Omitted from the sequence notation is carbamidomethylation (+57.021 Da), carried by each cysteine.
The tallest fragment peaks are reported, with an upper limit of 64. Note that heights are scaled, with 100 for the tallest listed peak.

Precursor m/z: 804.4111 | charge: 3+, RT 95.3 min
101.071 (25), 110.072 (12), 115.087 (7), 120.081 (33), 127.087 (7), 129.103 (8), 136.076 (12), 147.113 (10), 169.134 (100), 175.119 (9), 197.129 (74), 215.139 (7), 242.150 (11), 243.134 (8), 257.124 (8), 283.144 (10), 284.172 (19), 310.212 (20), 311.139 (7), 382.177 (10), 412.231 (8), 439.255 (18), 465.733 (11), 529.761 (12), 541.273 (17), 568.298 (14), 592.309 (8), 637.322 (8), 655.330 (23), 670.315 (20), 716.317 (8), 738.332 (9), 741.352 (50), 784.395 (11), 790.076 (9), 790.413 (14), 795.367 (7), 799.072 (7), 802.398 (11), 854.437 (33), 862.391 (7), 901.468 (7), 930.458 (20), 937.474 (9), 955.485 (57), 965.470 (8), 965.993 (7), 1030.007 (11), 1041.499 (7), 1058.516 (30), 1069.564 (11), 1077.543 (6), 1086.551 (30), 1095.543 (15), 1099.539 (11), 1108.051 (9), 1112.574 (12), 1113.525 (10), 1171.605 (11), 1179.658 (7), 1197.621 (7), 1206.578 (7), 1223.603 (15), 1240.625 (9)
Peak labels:
immonium Q 101.071
immonium H 110.072
immonium F 120.081
y1-H2O 129.103
y1 147.113
a2 169.134
b2 197.129
int TL 215.139
int QL 242.150
int LE 243.134
int QQ 257.124
y2 284.172
b3 310.212
y3 412.231
b4 439.255
y4 541.273
b5 568.298
b6-H2O 637.322
b6 655.330
y5 670.315
y6 741.352
b7-H2O 784.395
b7 802.398
y7 854.437
b8 930.458
y8-H2O 937.474
y8 955.485
b9-NH3 1041.499
b9 1058.516
y9-NH3 1095.543
y18-NH3^2+ 1099.539
y18^2+ 1108.051
y9 1112.574
b10 1171.605
y10-NH3 1223.603
y10 1240.625
Shortlist:
  PVLEESFQQLQR(+0.98)TLAEEQHK 99%
Modifications: citrullination on R12; Chemical formula: C105H167N29O36; Calculated mass: 2410.2129 Da; Error: -0.6 ppm; Backbone bonds with an ion: 18 of 19; Protein match: Periplakin (PPL, O60437); Location: 944-963; Species: Homo sapiens; Measured neutral mass: 2410.211 Da

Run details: Organism of origin: Homo sapiens. Fragmentation technique: HCD.